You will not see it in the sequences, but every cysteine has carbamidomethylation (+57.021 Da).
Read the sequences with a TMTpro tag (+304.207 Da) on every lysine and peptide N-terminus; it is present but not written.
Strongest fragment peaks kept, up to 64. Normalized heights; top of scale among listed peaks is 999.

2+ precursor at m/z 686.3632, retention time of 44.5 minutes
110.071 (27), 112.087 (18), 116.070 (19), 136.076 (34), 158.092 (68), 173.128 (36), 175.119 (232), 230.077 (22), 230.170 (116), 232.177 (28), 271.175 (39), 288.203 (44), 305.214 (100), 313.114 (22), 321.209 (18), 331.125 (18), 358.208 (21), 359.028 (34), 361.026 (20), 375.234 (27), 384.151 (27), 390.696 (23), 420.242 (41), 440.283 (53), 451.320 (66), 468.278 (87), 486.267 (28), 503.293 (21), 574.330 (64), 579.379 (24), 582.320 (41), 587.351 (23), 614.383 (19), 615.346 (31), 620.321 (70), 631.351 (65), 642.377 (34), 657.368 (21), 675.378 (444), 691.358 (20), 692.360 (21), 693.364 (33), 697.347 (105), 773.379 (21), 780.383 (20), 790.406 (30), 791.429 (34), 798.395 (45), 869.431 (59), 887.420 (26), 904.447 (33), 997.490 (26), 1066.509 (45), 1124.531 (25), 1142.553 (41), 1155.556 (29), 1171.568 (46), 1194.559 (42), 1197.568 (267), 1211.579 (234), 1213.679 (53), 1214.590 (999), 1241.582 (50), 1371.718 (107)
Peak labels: [(112.087, "R-NH3 immonium"), (136.076, "Y immonium"), (158.092, "y1-NH3"), (175.119, "y1"), (271.175, "y2-NH3"), (288.203, "y2"), (305.214, "tag ion"), (313.114, "internal NDT-H2O"), (331.125, "internal NDT"), (358.208, "y3-NH3"), (375.234, "y3"), (440.283, "a1"), (468.278, "b1"), (486.267, "y4-NH3"), (503.293, "y4"), (574.330, "y5"), (582.320, "b2"), (657.368, "y6-H2O"), (675.378, "y6"), (697.347, "b3"), (773.379, "y7-NH3"), (780.383, "b4-H2O"), (790.406, "y7"), (798.395, "b4"), (869.431, "b5"), (887.420, "y8-NH3"), (904.447, "y8"), (997.490, "b6"), (1066.509, "b7-H2O"), (1371.718, "precursor")]
Top candidate: YNDTAQSLR (confidence 0.99)
Elemental formula: C52[13C]7H95N15[15N]2O20
Calculated mass: 1370.7115 Da
Backbone bonds with an ion: 8 of 8
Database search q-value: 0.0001

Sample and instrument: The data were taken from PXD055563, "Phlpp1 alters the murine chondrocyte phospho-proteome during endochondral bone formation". Species: Mus musculus. The protease used was trypsin. Spectra were acquired on Orbitrap Fusion Lumos.